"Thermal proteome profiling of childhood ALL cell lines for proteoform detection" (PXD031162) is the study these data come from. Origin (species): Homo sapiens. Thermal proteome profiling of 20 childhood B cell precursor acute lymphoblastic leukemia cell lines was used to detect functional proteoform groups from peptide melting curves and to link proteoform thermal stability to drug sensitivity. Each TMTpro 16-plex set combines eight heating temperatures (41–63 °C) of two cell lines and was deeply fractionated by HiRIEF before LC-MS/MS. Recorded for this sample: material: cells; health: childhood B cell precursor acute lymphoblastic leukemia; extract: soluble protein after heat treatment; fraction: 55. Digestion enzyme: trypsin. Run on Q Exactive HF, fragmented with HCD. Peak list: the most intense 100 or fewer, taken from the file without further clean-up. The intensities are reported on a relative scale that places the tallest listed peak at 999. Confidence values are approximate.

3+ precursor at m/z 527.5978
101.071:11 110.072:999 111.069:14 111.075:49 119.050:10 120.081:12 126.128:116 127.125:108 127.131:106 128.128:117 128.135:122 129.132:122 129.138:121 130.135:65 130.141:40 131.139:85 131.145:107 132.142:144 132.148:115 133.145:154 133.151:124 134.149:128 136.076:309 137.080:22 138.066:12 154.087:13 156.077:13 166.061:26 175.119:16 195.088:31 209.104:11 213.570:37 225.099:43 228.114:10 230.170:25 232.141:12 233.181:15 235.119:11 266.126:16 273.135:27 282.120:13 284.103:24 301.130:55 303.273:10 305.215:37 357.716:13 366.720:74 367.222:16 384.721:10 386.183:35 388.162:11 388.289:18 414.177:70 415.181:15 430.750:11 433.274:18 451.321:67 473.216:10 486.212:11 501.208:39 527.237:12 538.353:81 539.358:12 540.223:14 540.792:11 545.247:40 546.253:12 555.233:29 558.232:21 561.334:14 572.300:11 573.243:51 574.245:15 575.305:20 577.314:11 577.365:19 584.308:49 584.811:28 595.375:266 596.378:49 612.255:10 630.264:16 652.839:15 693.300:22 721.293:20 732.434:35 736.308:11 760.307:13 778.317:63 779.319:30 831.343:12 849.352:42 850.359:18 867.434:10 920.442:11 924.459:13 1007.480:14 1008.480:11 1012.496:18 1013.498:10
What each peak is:
451.321 y1 +K(+304.21)
538.353 y2 +S
595.375 y3 +G
732.434 y4 +H
366.720 y4++
430.750 y6++ +GA
540.792 y8++ +GY
584.308 y9++ +S
652.839 y10++ +H
414.177 b3 +(+42.01)-AYH
501.208 b4 +S
558.232 b5 +G
721.293 b6 +Y
778.317 b7 +G
849.352 b8 +A
577.365 y3-H2O
357.716 y4-H2O++
575.305 y9-H2O++
540.223 b5-H2O
760.307 b7-H2O
831.343 b8-H2O
386.183 a3
473.216 a4
693.300 a6
195.088 HG internal
209.104 AH internal
225.099 HS internal
266.126 GAH internal
273.135 YH-CO internal
282.120 HSG internal
301.130 YH internal
388.162 YHS internal
110.072 imm H
136.076 imm Y
305.215 whole tag
126.128 reporter
127.125 reporter
127.131 reporter
128.128 reporter
128.135 reporter
129.132 reporter
129.138 reporter
130.135 reporter
130.141 reporter
131.139 reporter
131.145 reporter
132.142 reporter
132.148 reporter
133.145 reporter
133.151 reporter
134.149 reporter
111.075 imm H isotope
137.080 imm Y isotope
367.222 y4++ isotope
415.181 b3 isotope
539.358 y2 isotope
584.811 y9++ isotope
596.378 y3 isotope
779.319 b7 isotope
850.359 b8 isotope
Best hit: (+42.01)-AYHSGYGAHGSK(+304.21)
Confidence: 99%
Also possible: none
Formula: C64[13C]7H102N18[15N]2O21; Calculated mass: 1579.7704 Da; Error: +0.7 ppm; Matched intensity: 88%; Backbone bonds with an ion: 10 of 11; Neutral mass: 1579.772 Da